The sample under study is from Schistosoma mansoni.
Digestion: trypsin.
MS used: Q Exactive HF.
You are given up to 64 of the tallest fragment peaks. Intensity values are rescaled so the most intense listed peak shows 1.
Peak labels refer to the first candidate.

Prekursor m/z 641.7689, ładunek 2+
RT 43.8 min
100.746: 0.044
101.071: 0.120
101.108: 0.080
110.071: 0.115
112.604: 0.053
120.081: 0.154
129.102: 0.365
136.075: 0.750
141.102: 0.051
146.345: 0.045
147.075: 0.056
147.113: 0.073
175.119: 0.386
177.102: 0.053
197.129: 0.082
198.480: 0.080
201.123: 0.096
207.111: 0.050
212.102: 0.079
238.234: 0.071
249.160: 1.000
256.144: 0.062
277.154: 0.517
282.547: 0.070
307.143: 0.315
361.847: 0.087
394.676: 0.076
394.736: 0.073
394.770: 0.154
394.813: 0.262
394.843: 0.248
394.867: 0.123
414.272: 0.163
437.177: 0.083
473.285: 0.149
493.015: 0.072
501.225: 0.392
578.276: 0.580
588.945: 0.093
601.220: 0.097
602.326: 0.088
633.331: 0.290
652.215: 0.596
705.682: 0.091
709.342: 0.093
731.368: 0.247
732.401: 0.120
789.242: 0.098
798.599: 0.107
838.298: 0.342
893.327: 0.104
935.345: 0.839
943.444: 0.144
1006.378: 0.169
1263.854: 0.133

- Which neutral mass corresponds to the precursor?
  The neutral mass is 1281.523 Da, from (m/z − 1.00728) × 2.

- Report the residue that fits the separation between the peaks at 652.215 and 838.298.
  The residue mass of tryptophan (W) is 186.079, which matches the gap of 186.083.

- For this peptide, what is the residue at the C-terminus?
  K = lysine.

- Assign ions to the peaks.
  * 101.11 = Imm-K
* 110.07 = Imm-H
* 129.10 = y1-18
* 136.08 = Imm-Y
* 147.11 = y1
* 249.16 = a2
* 277.15 = b2
* 307.14 = y2
* 501.23 = y4
* 652.22 = y5
* 789.24 = PWC(+47.98)GHC(+57.02) internal
* 838.30 = y6
* 935.35 = y7
* 1006.38 = y8

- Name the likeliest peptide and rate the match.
  LYAPWC(+47.98)GHC(+57.02)K (0.90)

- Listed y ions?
  y1, y2, y4, y5, y6, y7 and y8.

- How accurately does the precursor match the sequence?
  The error is -3.0 ppm, given a calculated m/z of 641.7708.